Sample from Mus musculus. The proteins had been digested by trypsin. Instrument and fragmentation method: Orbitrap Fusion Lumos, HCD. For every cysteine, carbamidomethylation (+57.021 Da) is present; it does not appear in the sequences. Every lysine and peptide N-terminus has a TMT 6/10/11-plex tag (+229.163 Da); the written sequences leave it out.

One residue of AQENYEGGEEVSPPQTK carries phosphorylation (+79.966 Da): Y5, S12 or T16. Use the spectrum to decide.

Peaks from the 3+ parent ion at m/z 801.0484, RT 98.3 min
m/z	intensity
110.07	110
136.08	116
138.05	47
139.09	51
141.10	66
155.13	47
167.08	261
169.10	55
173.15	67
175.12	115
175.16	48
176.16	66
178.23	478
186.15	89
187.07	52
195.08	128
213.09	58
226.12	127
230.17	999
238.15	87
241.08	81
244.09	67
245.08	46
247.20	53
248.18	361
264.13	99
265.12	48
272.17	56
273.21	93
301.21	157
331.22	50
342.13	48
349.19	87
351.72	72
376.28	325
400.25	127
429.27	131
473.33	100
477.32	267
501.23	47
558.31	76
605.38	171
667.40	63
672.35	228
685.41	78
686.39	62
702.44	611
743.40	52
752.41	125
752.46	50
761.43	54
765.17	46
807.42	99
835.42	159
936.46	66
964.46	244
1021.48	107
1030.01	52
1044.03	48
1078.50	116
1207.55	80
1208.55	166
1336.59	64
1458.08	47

The modification resides on S12; written in full, AQENYEGGEEVS[+79.9663]PPQTK. The ion evidence from y2 at 477.32, y3 at 605.38 and y4 at 702.44 matches a modified S12 and not a modification on T16. b5 at 835.42, b6 at 964.46 and b8 at 1078.50: consistent with S12, not with Y5.

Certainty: confident, 99%
Explained peaks: 136.08 -> Y immonium, 230.17 -> intact tag, 244.09 -> int EGG, 273.21 -> a1, 301.21 -> b1, 351.72 -> y4²⁺, 376.28 -> y1, 400.25 -> y5²⁺, 429.27 -> b2, 477.32 -> y2, 558.31 -> b3, 605.38 -> y3, 672.35 -> b4, 685.41 -> y4-NH3, 702.44 -> y4, 807.42 -> a5, 835.42 -> b5, 936.46 -> a6, 964.46 -> b6, 1021.48 -> b7, 1078.50 -> b8, 1207.55 -> b9, 1336.59 -> b10